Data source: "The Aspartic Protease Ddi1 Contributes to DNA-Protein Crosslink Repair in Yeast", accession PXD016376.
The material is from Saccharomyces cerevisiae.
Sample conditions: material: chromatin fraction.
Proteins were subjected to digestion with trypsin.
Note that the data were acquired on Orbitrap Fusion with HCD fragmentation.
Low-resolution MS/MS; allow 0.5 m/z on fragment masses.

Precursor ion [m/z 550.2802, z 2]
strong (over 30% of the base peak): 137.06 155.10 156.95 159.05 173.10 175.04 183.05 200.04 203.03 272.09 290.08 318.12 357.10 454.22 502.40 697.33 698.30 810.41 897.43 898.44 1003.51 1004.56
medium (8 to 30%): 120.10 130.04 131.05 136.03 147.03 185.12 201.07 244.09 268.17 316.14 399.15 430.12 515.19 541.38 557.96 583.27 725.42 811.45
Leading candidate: SDSLNEWIK[Label:13C(6)15N(2)]
Assignment confidence: firm
Mods: a heavy SILAC label on K9
Monoisotopic mass: 1098.5437 Da
Backbone bonds with an ion: 7 of 8
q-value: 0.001
Observed mass: 1098.546 Da
Stretches of unproven order: S1-D2
Assignments:
155.10	y1
268.17	y2
454.22	y3
583.27	y4
697.33	y5
810.41	y6
897.43	y7
203.03	b2
290.08	b3
137.06	y1-H2O
185.12	b2-H2O
272.09	b3-H2O
175.04	a2
541.38	prec-H2O 2+
159.05	immonium W
698.30	y5 M+1
811.45	y6 M+1
898.44	y7 M+1